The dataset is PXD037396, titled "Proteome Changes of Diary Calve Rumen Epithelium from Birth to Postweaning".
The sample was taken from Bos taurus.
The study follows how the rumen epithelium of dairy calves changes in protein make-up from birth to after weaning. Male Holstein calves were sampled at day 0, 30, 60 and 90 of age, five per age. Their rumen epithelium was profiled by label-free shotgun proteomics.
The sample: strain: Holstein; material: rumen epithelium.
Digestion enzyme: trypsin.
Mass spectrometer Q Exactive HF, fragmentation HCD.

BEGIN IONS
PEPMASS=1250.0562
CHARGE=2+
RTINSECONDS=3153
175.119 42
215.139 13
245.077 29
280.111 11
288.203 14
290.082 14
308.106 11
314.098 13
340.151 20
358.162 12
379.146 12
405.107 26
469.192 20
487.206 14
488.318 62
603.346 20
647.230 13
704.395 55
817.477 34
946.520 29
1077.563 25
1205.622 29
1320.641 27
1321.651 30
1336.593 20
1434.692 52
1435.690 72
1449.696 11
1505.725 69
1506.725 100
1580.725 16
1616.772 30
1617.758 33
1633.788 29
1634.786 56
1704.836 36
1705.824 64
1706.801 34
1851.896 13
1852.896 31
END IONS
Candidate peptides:
1. ELDEC[Carbamidomethyl]FAQANDQMEITDSLIR via the M+1 peak, 0.80
Peak assignments:
y1 175.119
a2 215.139
internal-DE 245.077
internal-C[Carbamidomethyl]F-CO 280.111
y2 288.203
internal-EC[Carbamidomethyl] 290.082
internal-C[Carbamidomethyl]F 308.106
b3-H2O 340.151
b3 358.162
internal-C[Carbamidomethyl]FA 379.146
internal-DEC[Carbamidomethyl] 405.107
b4-H2O 469.192
b4 487.206
y4 488.318
y5 603.346
b5 647.230
y6 704.395
y7 817.477
y8 946.520
y9 1077.563
y10 1205.622
y11 1320.641
y11 M+1 1321.651
y12 1434.692
y12 M+1 1435.690
y13 1505.725
y13 M+1 1506.725
y14-NH3 1616.772
y14 1633.788
y14 M+1 1634.786
y15 1704.836
y16 1851.896
y16 M+1 1852.896